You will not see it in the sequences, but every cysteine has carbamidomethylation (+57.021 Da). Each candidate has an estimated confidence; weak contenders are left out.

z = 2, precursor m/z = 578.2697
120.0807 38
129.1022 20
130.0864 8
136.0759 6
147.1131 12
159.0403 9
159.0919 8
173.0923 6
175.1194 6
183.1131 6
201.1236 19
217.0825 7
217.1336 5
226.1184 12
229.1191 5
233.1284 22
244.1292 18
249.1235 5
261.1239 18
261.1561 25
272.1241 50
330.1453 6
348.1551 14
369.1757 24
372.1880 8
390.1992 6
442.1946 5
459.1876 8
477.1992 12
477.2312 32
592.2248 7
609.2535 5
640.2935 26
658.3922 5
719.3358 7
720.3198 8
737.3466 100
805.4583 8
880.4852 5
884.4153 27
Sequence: (carb)-DIFPYSENK (99%)
Mods: carbamylation on the N-terminus
Formula: C52H74N12O18
Calculated mass: 1154.5244 Da
Mass error: +0.4 ppm
Intensity explained: 81%
From protein: PC4 and SFRS1-interacting protein (PSIP1, O75475)
Location: 57-65
Peak labels: 120.0807 imm F; 129.1022 y1-18; 130.0864 y1-17; 136.0759 imm Y; 147.1131 y1; 159.0403 b1; 217.0825 internal-SE; 233.1284 internal-PY-28; 244.1292 a2; 261.1239 internal-PY; 261.1561 y2; 272.1241 b2; 330.1453 internal-PYS-18; 348.1551 internal-PYS; 369.1757 y6^2; 372.1880 y3-18; 390.1992 y3; 477.1992 internal-PYSE; 477.2312 y4; 640.2935 y5; 719.3358 y6-18; 720.3198 y6-17; 737.3466 y6; 884.4153 y7

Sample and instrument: Species: Homo sapiens. The sample: clinical group: histologically normal; time: adult; material: CD4+ T cells; extract: basic reversed-phase peptide fractionation; method: basic reversed-phase fractionation, LTQ Orbitrap Elite; fraction: 14. The sample was digested using trypsin. Ions fragmented via HCD.